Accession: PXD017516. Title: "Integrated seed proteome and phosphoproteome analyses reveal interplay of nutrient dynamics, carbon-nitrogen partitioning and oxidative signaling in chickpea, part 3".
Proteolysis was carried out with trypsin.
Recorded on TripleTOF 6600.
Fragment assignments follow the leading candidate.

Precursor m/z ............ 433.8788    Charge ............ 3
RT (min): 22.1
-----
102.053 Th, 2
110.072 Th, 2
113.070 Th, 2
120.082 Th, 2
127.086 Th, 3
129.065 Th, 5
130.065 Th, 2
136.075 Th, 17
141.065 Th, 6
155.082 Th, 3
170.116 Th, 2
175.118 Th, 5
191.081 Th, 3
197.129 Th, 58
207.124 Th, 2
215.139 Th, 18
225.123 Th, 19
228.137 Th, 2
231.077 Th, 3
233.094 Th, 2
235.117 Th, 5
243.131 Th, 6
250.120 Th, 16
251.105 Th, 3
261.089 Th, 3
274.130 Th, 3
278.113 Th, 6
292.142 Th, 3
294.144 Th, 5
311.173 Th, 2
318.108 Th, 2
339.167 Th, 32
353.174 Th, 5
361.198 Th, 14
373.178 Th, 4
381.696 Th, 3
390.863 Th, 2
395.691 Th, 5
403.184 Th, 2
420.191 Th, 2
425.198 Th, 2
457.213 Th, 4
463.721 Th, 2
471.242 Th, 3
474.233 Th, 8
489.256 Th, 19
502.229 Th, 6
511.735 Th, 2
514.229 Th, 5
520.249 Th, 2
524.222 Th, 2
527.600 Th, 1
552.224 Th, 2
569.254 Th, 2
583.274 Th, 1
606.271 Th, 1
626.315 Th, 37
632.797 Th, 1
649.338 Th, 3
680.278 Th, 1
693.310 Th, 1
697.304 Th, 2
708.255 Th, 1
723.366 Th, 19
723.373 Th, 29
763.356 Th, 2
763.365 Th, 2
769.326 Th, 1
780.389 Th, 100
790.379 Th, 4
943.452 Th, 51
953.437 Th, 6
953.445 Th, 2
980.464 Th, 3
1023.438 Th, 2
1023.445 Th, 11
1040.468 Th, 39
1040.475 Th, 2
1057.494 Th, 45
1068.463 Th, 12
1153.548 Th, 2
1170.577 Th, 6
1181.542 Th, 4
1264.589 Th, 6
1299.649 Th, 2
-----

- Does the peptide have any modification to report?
  No reportable modification.

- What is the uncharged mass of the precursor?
  (m/z − 1.00728) × 3 = 1298.615 Da.

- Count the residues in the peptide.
  10 amino acid residues.

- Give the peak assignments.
  175.118,y1 +R
361.198,y2 +W
489.256,y3 +Q
626.315,y4 +H
723.366,y5 +P
780.389,y6 +G
943.452,y7 +Y
1057.494,y8 +N
1170.577,y9 +L
390.863,y9³⁺
243.131,b2 +EL
471.242,y3-H2O
763.365,y6-NH3
463.721,y7-NH3²⁺
1040.468,y8-NH3
1153.548,y9-NH3
225.123,b2-H2O
339.167,b3-H2O
502.229,b4-H2O
215.139,a2
127.086,int GP-CO
155.082,int GP
207.124,int PH-CO
235.117,int PH
250.120,int NY-CO
278.113,int NY
292.142,int GPH
110.072,immonium H
136.075,immonium Y

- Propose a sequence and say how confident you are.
  ELNYGPHQWR
Certainty: firm
Other contenders: -